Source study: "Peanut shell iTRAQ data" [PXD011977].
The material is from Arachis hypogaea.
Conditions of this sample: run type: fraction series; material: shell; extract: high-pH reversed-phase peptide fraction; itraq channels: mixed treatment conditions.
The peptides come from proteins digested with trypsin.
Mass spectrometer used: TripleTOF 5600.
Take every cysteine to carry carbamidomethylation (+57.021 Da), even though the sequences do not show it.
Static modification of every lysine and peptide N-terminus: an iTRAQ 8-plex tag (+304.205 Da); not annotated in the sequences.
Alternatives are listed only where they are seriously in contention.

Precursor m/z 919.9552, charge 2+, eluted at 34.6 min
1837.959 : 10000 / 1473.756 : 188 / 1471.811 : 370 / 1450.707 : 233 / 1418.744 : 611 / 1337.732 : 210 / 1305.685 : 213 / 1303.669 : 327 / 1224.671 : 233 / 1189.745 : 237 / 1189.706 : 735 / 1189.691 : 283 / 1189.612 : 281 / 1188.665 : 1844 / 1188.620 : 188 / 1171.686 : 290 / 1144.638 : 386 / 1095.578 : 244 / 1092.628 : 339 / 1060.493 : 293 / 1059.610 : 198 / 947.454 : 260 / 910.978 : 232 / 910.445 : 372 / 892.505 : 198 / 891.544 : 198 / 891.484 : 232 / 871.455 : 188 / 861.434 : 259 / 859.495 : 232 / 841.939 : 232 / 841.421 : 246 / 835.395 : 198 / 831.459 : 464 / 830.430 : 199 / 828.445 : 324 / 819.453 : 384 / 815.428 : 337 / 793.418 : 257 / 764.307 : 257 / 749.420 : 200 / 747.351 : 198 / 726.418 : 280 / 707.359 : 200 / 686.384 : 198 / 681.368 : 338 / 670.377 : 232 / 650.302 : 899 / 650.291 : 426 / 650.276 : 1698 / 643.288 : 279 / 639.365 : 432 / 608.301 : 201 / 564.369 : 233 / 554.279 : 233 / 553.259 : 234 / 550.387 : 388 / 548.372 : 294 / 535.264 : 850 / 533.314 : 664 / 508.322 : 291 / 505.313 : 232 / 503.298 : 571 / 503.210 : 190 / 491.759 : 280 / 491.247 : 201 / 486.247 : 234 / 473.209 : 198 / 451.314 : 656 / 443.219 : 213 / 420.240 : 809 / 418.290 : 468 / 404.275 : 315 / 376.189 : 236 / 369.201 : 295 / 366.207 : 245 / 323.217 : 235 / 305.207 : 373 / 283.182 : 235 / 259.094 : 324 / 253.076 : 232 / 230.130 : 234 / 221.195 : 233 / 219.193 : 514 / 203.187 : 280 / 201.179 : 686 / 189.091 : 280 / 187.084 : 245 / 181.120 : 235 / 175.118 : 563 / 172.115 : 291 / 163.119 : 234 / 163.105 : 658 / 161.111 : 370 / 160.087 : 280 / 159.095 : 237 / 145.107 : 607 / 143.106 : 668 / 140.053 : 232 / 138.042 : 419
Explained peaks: 175.118 y(1)+ | 503.298 y(5)+ | 891.484 y(8)+ | 1188.665 y(11)+ | 1303.669 y(12)+ | 1418.744 y(13)+ | 420.240 b(1)+ | 535.264 b(2)+ | 650.291 b(3)+ | 747.351 b(4)+ | 947.454 b(6)+ | 726.418 y(7)-H2O+ | 910.978 parent-NH3++ | 1837.959 parent+ | 305.207 cleaved tag
Interpretation: DDDPTVFQLTIGGR selected as M+1
Reliability: probable
Chemical formula: C73[13C]7H128N21[15N]O27
Backbone bonds with an ion: 7 of 13